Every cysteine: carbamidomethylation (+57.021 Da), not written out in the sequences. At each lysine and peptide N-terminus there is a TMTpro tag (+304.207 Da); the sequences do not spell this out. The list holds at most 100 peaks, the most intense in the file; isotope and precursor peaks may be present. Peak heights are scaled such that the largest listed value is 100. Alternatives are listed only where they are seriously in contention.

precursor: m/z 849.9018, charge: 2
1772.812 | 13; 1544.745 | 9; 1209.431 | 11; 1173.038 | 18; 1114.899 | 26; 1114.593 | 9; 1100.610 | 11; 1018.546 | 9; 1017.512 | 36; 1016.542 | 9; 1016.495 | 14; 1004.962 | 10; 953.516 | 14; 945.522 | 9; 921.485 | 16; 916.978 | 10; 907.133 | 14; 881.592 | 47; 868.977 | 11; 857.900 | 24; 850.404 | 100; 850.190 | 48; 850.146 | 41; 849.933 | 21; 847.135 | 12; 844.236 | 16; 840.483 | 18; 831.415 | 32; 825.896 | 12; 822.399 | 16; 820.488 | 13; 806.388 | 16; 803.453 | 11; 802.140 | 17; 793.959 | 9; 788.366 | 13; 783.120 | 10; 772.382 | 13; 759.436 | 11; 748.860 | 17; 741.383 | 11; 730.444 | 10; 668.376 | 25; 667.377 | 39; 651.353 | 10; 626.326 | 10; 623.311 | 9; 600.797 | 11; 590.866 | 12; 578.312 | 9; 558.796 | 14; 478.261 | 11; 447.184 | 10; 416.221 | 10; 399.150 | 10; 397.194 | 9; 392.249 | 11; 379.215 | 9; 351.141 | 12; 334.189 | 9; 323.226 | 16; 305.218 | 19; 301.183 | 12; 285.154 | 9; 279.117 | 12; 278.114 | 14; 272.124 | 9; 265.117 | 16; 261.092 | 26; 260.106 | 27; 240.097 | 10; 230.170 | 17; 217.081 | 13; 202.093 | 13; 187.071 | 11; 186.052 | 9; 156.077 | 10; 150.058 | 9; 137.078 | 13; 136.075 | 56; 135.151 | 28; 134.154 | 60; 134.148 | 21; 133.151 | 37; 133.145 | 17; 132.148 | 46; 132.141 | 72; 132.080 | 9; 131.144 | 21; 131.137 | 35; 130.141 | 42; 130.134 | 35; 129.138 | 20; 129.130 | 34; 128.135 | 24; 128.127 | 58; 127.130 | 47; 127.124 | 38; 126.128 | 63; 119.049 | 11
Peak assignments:
150.058 y1
278.114 y2
392.249 b1
667.377 b3
1016.495 b6
260.106 y2-H2O
261.092 y2-NH3
136.075 imm. Y
126.128 tag reporter
127.124 tag reporter
127.130 tag reporter
128.127 tag reporter
128.135 tag reporter
129.130 tag reporter
129.138 tag reporter
130.134 tag reporter
130.141 tag reporter
131.137 tag reporter
131.144 tag reporter
132.141 tag reporter
132.148 tag reporter
133.145 tag reporter
133.151 tag reporter
134.148 tag reporter
134.154 tag reporter
135.151 tag reporter
137.078 imm. Y 13C
668.376 b3 13C
Candidate sequences:
1. SFQYADIYEQM: 75%
2. something unlisted: 25%

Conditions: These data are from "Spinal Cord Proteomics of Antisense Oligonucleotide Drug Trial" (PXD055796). Sample from Homo sapiens. Sample details: run type: fraction series; material: spinal cord tissue; extract: high-pH reversed-phase peptide fraction; fraction: 60. Proteins were cut into peptides with trypsin. The instrument in this experiment was Orbitrap Astral; ions were fragmented by HCD.